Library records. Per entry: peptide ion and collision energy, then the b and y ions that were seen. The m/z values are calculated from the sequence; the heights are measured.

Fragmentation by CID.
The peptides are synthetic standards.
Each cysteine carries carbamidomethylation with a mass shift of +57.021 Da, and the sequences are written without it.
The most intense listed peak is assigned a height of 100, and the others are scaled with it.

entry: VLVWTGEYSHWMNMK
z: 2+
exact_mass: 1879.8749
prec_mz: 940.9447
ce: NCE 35
mz: [278.153,312.228,392.196,467.207,498.307,523.237,548.739,599.355,613.260,641.771,656.377,679.830,692.295,709.316,785.334,785.419,802.372,834.869,846.375,867.892,891.411,933.407,948.483,1035.515,1096.470,1172.573,1225.513,1282.534,1358.653,1383.582,1489.693,1569.661,1603.736,1668.730,1734.777]
height: [1,3,10,1,7,15,1,7,1,7,3,1,19,36,66,66,6,100,23,8,13,20,2,4,36,15,14,72,18,60,18,26,8,6,7]
annotation: ["y2","b3","y3","y7^2","b4","y4","y8^2","b5","y9^2","y10^2","b6","b11^2","y11^2","y5","y12^2","b7","b13^2","y13^2","y6","b14^2","y14^2","y7","b8","b9","y8","b10","y9","y10","b11","y11","b12","y12","b13","y13","b14"]

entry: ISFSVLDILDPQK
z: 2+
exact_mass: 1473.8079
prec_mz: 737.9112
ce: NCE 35
mz: [275.171,348.192,357.213,372.224,414.727,435.224,471.269,487.251,520.803,534.292,564.319,600.335,637.853,647.376,681.369,713.419,762.403,828.446,875.487,941.530,988.571,1040.599,1103.598,1127.631,1274.699,1328.710,1361.731]
height: [2,1,1,38,1,1,1,100,1,8,1,16,6,5,1,7,4,24,15,39,45,6,22,6,3,4,1]
annotation: ["y2","b3","y6^2","y3","y7^2","b4","y8^2","y4","y9^2","b5","y10^2","y5","y11^2","b6","y12^2","y6","b7","y7","b8","y8","b9","y9","b10","y10","y11","b12","y12"]

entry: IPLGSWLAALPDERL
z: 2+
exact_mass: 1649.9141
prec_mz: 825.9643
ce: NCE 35
mz: [288.203,324.228,381.250,407.227,417.246,468.282,499.287,532.273,592.327,629.325,654.361,664.354,742.409,760.417,767.445,769.422,813.446,838.482,884.484,909.519,997.568,1022.603,1119.656,1183.647,1234.683,1270.679,1327.700,1363.726,1440.785,1537.837]
height: [6,3,5,1,64,8,1,3,2,100,21,1,48,30,20,59,49,9,73,35,58,47,1,25,32,13,20,3,10,1]
annotation: ["y2","b3","b4","y7^2","y3","b5","y9^2","y4","y10^2","y5","b6","y12^2","y6","b14^2","b7","y14^2","y7","b8","y8","b9","y9","b10","b11","y10","b12","y11","y12","b13","y13","y14"]

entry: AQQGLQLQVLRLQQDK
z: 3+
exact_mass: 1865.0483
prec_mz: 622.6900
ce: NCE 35
mz: [195.603,200.103,262.140,328.162,385.183,390.198,394.225,450.767,498.267,500.301,518.257,564.330,618.365,626.326,631.341,674.907,684.902,739.410,741.444,769.954,787.442,802.965,833.984,860.479,867.468,898.013,900.526,966.537,999.595,1079.621,1127.653,1235.722,1348.806,1476.865]
height: [1,3,1,2,1,1,1,1,1,1,1,2,1,1,1,1,5,1,4,37,1,1,100,1,1,1,1,1,1,1,1,1,1,1]
annotation: ["y3^2","b2","y2","b3","b4","y3","y6^2","y7^2","b5","y8^2","y4","y9^2","b11^2","b6","y5","b12^2","y11^2","b7","y12^2","y13^2","y6","b14^2","y14^2","b15^2","b8","y15^2","y7","b9","y8","b10","y9","b11","b12","b13"]